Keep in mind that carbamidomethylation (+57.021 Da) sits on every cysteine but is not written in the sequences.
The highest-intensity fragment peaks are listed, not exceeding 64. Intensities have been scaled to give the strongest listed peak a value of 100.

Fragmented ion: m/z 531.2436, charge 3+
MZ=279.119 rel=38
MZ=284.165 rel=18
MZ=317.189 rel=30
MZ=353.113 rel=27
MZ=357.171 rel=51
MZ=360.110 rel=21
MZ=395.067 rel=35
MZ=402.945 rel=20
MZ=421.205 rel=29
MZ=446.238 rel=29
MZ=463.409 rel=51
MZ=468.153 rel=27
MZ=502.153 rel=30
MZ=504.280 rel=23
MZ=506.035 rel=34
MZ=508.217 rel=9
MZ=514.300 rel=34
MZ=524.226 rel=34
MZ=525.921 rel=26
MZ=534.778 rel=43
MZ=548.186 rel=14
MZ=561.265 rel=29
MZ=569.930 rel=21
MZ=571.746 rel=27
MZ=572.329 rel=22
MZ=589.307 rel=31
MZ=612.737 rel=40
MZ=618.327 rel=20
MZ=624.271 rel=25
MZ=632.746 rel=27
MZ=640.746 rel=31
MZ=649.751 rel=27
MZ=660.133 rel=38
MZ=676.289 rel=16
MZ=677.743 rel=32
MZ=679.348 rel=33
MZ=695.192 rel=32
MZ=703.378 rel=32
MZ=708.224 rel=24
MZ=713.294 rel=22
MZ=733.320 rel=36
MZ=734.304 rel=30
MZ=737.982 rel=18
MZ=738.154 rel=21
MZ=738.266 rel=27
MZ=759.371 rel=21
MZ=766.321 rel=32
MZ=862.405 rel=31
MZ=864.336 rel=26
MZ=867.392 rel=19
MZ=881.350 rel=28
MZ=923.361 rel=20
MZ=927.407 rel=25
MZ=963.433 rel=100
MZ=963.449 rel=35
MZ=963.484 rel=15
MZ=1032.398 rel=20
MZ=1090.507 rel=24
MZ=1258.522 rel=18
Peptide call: THVWAYTGDDEAAR
Estimated confidence: 0.90
Could also be: none
Explained intensity: 10%
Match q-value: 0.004
Matched peaks: [(317.189, "y3"), (421.205, "b7-H2O++"), (446.238, "y4"), (561.265, "y5"), (676.289, "y6"), (733.320, "y7")]

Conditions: Organism of origin: Caulobacter vibrioides NA1000. Recorded for this sample: strain: NA1000; medium: PYE. The protease used was trypsin. Instrument: timsTOF Pro.